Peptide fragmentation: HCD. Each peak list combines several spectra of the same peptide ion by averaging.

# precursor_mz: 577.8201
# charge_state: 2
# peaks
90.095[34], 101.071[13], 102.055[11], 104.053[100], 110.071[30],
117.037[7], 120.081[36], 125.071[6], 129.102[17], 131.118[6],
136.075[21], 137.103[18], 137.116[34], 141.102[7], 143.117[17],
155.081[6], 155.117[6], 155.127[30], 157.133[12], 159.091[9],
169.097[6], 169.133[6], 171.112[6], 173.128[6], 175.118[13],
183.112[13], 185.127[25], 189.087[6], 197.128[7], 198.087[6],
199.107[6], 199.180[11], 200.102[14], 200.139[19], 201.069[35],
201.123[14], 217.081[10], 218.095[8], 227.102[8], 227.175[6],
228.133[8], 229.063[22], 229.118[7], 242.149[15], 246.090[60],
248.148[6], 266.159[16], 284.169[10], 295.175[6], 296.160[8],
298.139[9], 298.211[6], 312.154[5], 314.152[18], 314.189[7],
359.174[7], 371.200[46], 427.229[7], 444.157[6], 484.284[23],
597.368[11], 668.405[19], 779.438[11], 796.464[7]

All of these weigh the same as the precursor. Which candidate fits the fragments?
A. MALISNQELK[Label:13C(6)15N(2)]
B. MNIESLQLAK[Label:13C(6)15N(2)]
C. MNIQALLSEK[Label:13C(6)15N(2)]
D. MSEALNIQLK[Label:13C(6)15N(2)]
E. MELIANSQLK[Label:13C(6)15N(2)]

C, namely MNIQALLSEK[Label:13C(6)15N(2)]. Tally of matched b and y ions: 1 for A, 4 for B, 9 for C, 1 for D and 3 for E.

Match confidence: high
Peak annotations:
155.13: y1+
284.17: y2+
371.20: y3+
484.28: y4+
597.37: y5+
668.41: y6+
796.46: y7+
246.09: b2+
359.17: b3+
137.12: y1-H2O+
266.16: y2-H2O+
779.44: y7-NH3+
229.06: b2-NH3+
218.10: a2+
298.21: int. ALL
427.23: int. NIQA
101.07: immonium Q
102.06: immonium E
104.05: immonium M